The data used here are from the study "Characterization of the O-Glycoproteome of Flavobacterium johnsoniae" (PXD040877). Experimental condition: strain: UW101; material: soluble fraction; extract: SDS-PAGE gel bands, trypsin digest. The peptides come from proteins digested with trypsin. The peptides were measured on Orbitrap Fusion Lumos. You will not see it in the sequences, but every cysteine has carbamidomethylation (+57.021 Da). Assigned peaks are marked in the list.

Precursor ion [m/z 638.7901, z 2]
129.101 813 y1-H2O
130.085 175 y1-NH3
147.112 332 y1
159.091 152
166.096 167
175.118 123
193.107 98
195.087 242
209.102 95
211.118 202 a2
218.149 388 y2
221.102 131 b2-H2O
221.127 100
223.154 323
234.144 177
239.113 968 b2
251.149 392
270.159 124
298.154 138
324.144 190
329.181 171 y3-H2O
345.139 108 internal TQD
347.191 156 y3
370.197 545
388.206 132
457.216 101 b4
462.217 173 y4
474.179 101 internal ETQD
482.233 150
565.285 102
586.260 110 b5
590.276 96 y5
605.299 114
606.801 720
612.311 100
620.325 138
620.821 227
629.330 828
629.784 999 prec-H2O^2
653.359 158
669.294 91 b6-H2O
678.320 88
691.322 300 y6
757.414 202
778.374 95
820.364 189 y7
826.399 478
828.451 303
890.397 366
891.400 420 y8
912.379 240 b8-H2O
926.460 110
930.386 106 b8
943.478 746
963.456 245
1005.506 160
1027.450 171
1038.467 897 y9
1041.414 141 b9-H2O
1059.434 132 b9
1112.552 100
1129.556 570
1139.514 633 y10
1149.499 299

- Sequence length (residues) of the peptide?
  Number of residues: 11.

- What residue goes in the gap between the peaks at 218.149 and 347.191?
  The interval measures 129.042 and matches glutamate (E), residue mass 129.043.

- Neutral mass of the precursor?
  1275.566 Da, calculated as (m/z − 1.00728) × 2.

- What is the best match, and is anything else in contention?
  HTFAETQDEAK 0.99

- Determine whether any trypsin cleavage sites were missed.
  No, none.

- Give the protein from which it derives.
  Chaperone protein DnaK (dnaK, A5FGL1), residues 75 to 85.